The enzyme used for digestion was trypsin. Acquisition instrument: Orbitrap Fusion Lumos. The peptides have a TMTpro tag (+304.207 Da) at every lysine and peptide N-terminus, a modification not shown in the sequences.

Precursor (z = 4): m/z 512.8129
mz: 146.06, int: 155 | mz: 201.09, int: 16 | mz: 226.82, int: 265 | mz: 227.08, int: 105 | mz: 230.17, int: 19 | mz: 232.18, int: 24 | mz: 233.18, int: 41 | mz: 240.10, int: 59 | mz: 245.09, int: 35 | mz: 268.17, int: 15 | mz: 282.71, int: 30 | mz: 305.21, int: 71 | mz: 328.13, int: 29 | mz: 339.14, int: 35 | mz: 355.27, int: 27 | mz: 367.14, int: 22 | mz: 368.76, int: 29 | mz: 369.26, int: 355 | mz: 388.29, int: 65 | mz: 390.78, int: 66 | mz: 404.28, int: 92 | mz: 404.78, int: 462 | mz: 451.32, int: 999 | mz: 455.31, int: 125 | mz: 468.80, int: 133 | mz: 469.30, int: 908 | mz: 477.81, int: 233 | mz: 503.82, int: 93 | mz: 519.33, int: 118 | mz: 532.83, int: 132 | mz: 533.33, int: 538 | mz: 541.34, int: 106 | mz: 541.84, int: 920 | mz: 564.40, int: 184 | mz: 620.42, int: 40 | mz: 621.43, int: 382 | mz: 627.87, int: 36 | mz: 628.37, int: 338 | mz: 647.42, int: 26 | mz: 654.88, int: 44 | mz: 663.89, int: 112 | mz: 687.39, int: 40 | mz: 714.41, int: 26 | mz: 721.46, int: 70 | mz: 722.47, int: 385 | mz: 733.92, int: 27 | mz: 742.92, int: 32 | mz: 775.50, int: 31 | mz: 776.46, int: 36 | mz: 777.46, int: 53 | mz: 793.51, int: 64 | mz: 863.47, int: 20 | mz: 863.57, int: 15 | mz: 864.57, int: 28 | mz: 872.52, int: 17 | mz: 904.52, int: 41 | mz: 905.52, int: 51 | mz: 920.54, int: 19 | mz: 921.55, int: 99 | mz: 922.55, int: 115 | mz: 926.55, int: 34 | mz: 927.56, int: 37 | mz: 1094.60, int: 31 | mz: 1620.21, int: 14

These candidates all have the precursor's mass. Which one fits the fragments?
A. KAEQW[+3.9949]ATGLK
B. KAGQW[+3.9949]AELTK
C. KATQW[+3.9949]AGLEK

Which one? A, KAEQW[+3.9949]ATGLK. Per candidate, the matched b and y ions number 14 for A, 4 for B and 5 for C.

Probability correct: 90%
Fragment annotation: 201.09 -> int(AE), 282.71 -> y2++, 305.21 -> cleaved tag, 369.26 -> b1++, 404.78 -> b2++, 451.32 -> y1+, 469.30 -> b3++, 533.33 -> b4++, 564.40 -> y2+, 621.43 -> y3+, 628.37 -> b5++, 654.88 -> b6-H2O++, 663.89 -> b6++, 714.41 -> b7++, 722.47 -> y4+, 733.92 -> b8-H2O++, 742.92 -> b8++, 775.50 -> y5-H2O+, 793.51 -> y5+